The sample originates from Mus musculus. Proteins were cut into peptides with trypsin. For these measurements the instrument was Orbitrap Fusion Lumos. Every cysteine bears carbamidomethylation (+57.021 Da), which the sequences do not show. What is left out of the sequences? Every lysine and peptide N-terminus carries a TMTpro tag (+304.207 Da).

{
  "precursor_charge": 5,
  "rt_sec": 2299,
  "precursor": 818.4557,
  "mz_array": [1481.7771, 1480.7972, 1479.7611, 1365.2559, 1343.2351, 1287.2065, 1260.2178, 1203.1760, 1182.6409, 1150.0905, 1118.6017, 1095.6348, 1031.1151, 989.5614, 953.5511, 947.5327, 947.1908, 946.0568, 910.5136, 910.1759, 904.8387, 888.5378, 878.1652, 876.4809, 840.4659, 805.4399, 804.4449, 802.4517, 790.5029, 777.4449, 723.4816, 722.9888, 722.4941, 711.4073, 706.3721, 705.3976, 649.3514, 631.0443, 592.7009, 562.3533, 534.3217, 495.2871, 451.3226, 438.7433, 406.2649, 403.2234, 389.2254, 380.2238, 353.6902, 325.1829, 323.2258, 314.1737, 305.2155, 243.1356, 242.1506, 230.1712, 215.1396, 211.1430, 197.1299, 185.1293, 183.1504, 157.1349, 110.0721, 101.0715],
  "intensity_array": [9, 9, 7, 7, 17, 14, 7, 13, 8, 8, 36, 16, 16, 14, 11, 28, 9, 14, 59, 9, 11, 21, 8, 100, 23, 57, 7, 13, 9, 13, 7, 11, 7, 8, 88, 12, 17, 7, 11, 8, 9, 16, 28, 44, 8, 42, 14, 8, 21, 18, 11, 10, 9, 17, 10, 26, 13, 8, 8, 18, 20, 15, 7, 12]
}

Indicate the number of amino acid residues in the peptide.
Residue count: 26.

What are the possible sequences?
TQDGVALEIQPLNSQEGLDSEDKEKK (99%)

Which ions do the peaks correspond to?
imm. Q 101.0715, int(AL-CO) 157.1349, int(PL-CO) 183.1504, int(AL) 185.1293, int(PL) 211.1430, int(LE-CO) 215.1396, int(IQ) 242.1506, int(LE) 243.1356, intact tag 305.2155, int(ALE) 314.1737, b1 406.2649, y1 451.3226, b2 534.3217, int(KE) 562.3533, y7+++ 592.7009, y8+++ 631.0443, b3 649.3514, b4 706.3721, y4++ 722.9888, a5 777.4449, y13+++ 802.4517, b5 805.4399, y14+++ 840.4659, b6 876.4809, y15+++ 878.1652, y7++ 888.5378, y16+++ 910.5136, y8++ 946.0568, b7 989.5614, y10++ 1031.1151, y11++ 1095.6348, b8 1118.6017, y13++ 1203.1760, y16++ 1365.2559

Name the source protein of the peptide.
Plasma membrane calcium-transporting ATPase 4 (Atp2b4, Q6Q477), residues 316 to 341.

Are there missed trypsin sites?
The peptide has 2, after K23 and K25.